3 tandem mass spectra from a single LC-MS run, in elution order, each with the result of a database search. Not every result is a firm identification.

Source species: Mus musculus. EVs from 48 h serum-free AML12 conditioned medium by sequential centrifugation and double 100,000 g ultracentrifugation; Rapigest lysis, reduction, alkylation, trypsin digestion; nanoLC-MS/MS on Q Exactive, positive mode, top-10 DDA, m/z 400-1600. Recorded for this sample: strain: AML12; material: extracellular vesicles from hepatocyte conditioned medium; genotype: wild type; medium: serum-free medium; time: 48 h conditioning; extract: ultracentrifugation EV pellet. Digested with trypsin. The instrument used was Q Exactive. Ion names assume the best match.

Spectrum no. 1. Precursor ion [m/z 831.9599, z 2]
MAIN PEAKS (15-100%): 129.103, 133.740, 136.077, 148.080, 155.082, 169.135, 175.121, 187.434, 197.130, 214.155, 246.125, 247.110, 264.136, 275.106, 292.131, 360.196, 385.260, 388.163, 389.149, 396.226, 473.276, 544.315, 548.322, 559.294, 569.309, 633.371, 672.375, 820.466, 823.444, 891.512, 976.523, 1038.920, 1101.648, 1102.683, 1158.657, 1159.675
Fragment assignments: 136.077 Imm-Y; 155.082 internal GP; 175.121 y1+; 264.136 a2+; 275.106 b2-NH3+; 292.131 b2+; 385.260 y3+; 388.163 b3-H2O+; 389.149 b3-NH3+; 548.322 y4+; 820.466 y6+; 823.444 precursor-NH3++; 891.512 y7+; 1101.648 y9+; 1158.657 y10+
Sequence: QYNVGPLASK[Carbamidomethyl]YPLR
P(correct): 75%
Precursor neutral mass: 1661.905 Da

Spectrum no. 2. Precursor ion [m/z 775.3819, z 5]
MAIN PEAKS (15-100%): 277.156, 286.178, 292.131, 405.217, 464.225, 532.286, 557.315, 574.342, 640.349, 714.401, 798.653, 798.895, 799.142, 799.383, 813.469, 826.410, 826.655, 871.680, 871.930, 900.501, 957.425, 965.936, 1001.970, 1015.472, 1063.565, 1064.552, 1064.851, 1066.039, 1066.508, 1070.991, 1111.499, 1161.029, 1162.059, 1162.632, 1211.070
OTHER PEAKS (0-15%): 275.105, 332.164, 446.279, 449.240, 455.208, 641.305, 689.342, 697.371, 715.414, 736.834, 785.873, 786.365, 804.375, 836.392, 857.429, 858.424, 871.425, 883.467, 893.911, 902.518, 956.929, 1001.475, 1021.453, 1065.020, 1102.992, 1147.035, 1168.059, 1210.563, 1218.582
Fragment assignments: 286.178 b3+; 446.279 y3+; 449.240 b4+; 557.315 y4-NH3+; 574.342 y4+; 689.342 y18+++; 826.410 y15-H2O++; 836.392 b22+++; 1210.563 b21++; 1211.070 b21++ isotope; 1218.582 y22-H2O++
Sequence: TAIYQPQTH[Carbamidomethyl]PQPAPYGHC[Carbamidomethyl]VTDSGVVYSVGMQWLK
P(correct): 15%
Not ruled out: TAIYQPQTHPQPAPYGH[Carbamidomethyl]C[Carbamidomethyl]VTDSGVVYSVGMQWLK (15%)
The peaks do not settle the modification site.
Precursor neutral mass: 3871.873 Da

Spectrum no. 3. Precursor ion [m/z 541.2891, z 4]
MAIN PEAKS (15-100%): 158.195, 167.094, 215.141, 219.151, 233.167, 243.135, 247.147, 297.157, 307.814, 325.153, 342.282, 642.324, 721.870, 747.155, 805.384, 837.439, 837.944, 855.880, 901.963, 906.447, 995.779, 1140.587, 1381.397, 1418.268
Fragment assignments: 215.141 internal LE-CO; 219.151 a2+; 243.135 internal LE; 247.147 b2+; 642.324 y5+; 721.870 y12-H2O++; 805.384 y6+; 837.439 y14++; 837.944 y14++ isotope; 901.963 y15++; 906.447 y7+
Sequence: VFLENVIRDAVTYTEH[Carbamidomethyl]AK
P(correct): 30%
Not ruled out: VFLENVIRDAVTYTE[Carbamidomethyl]HAK (10%)
The peaks do not settle the modification site.
Precursor neutral mass: 2161.127 Da